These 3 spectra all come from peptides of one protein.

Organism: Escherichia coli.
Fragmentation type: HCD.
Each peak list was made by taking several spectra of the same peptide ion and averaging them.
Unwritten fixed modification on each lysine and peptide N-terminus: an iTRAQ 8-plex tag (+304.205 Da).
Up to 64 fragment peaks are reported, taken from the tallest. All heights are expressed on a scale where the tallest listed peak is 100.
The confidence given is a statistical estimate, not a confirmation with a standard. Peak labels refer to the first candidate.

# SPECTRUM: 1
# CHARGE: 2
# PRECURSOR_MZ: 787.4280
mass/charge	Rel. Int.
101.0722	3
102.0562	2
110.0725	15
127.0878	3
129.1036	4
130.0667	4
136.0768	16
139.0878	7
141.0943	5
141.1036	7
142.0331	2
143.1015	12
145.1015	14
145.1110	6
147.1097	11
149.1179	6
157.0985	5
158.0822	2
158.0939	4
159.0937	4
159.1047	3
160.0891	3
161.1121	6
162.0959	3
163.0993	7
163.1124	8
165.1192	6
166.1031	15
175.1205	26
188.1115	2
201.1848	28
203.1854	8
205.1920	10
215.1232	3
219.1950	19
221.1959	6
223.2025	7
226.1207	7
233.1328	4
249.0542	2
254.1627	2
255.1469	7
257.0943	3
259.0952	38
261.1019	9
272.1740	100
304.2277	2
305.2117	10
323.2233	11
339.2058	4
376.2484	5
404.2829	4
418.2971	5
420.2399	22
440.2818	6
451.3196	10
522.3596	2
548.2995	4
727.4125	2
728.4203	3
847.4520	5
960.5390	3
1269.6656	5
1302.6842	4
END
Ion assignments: 101.0722 is immonium Q, 158.0939 is y1-17, 175.1205 is y1, 254.1627 is y2-18, 255.1469 is y2-17, 272.1740 is y2, 305.2117 is cleaved tag, 420.2399 is b1, 548.2995 is b2, 727.4125 is y7, 847.4520 is b5, 960.5390 is b6, 1302.6842 is b10
Putative peptide: N(+0.98)QIADLVGADPR
Assignment confidence: high

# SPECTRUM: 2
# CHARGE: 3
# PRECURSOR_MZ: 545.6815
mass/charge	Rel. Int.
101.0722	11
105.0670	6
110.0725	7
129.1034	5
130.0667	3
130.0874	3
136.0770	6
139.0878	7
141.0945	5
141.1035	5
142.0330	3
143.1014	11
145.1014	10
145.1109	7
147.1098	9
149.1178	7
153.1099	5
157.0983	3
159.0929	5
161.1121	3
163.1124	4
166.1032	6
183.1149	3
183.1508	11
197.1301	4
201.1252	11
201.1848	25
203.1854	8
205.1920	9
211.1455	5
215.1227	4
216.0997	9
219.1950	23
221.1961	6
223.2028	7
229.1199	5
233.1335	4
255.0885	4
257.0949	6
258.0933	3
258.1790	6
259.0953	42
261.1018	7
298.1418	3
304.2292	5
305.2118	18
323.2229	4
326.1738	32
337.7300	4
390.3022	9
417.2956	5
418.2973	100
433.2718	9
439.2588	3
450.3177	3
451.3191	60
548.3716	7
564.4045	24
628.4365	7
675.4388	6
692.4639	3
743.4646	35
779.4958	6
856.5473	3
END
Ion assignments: 101.0722 is immonium Q, 305.2118 is cleaved tag, 326.1738 is internal PID, 390.3022 is a1, 418.2973 is b1, 439.2588 is internal PIDL, 451.3191 is y1, 564.4045 is y2, 628.4365 is b3, 675.4388 is y3-17, 692.4639 is y3, 743.4646 is b4, 779.4958 is y4, 856.5473 is b5
Putative peptide: LPIDLSQLK
Assignment confidence: high

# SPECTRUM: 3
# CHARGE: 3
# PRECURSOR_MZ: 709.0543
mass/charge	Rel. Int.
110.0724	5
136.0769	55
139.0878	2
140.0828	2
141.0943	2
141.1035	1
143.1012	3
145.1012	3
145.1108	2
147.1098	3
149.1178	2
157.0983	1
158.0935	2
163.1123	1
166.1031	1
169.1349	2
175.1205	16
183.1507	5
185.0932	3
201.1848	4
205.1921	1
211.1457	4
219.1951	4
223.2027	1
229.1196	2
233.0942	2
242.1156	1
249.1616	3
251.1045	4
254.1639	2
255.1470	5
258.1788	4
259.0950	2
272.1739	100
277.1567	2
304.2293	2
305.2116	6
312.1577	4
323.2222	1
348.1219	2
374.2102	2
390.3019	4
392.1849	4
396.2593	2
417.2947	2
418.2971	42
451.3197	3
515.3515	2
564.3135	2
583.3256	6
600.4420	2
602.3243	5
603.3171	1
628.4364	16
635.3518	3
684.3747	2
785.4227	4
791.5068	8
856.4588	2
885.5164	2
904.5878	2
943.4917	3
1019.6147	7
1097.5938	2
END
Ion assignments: 136.0769 is immonium Y, 158.0935 is y1-17, 175.1205 is y1, 183.1507 is internal PI-28, 211.1457 is internal PI, 229.1196 is internal LD, 233.0942 is internal YS-18, 249.1616 is internal IY-28, 251.1045 is internal YS, 254.1639 is y2-18, 255.1470 is y2-17, 272.1739 is y2, 277.1567 is internal IY, 305.2116 is cleaved tag, 312.1577 is internal PVD, 374.2102 is internal PIY, 390.3019 is a1, 392.1849 is internal YLD, 418.2971 is b1, 515.3515 is b2, 583.3256 is y5, 600.4420 is a3, 602.3243 is internal PIYLD, 603.3171 is internal PIYLD isotope, 628.4364 is b3, 684.3747 is y6, 785.4227 is y7, 791.5068 is b4, 856.4588 is y8, 904.5878 is b5, 943.4917 is y9, 1019.6147 is b6
Putative peptide: LPIYLDYSATTPVDPR
Assignment confidence: high

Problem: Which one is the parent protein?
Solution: Cysteine desulfurase IscS (iscS, P0A6B7).

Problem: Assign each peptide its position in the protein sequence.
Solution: LPIYLDYSATTPVDPR (3-18), NQIADLVGADPR (56-67), LPIDLSQLK (188-196).

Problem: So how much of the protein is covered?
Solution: 37 out of 404 residues (9%).